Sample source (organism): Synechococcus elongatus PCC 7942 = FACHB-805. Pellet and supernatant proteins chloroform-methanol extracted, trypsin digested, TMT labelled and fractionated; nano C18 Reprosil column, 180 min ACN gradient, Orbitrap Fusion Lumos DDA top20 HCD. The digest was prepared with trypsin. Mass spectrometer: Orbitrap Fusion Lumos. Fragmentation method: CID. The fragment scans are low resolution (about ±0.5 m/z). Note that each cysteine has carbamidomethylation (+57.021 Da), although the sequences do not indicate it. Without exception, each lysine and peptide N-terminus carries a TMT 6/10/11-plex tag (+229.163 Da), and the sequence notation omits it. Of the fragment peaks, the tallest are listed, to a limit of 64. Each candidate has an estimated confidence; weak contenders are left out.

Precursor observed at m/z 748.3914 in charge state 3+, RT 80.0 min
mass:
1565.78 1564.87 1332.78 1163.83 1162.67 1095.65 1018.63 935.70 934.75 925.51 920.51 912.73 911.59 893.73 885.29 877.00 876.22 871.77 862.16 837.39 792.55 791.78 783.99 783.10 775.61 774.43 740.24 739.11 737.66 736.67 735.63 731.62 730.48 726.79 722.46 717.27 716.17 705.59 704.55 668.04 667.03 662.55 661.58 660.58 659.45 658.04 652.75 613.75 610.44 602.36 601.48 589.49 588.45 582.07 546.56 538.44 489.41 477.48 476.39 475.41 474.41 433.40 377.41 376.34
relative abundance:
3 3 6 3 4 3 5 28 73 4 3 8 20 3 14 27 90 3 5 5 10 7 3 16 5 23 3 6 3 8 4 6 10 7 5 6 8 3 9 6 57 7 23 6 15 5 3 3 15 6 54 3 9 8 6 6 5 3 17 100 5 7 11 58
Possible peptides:
  CVVADPM(ox)GSGLYSWVK	99%
Formula: C95[13C]8H161N21[15N]2O28S2
Monoisotopic mass: 2242.1532 Da
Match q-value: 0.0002
Source protein: cysteine synthase (Synpcc7942_0171, Q31RW6)
Protein positions: 245-260
Taxon: Synechococcus elongatus
Order taken from the database: C1-V2, P6-M7, Y12-S13
Peak labels: y2 = 475.41 | b14-H2O^2 = 876.22 | b15^2 = 934.75 | y1 = 376.34 | b11^2 = 667.03 | b10-H2O^2 = 601.48 | b5 = 774.43 | y3 = 661.58 | y5 = 911.59 | y2 13C = 476.39 | b13-H2O^2 = 783.10 | b10^2 = 610.44 | b4 = 659.45 | b14^2 = 885.29 | y1 13C = 377.41 | y4-H2O = 730.48 | b3 = 588.45 | y5 13C = 912.73 | b9^2 = 582.07 | y3 13C = 662.55 | b8^2 = 538.44 | b4 13C = 660.58 | b11 = 1332.78 | y4-H2O 13C = 731.62 | b5 13C = 775.61 | b11-H2O^2 = 658.04 | b7 = 1018.63 | b2 = 489.41 | y11^2 = 735.63 | b9 = 1162.67 | b15-H2O^2 = 925.51 | b3 13C = 589.49 | b9 13C = 1163.83 | b13-H2O 13C = 1565.78 | b13-H2O = 1564.87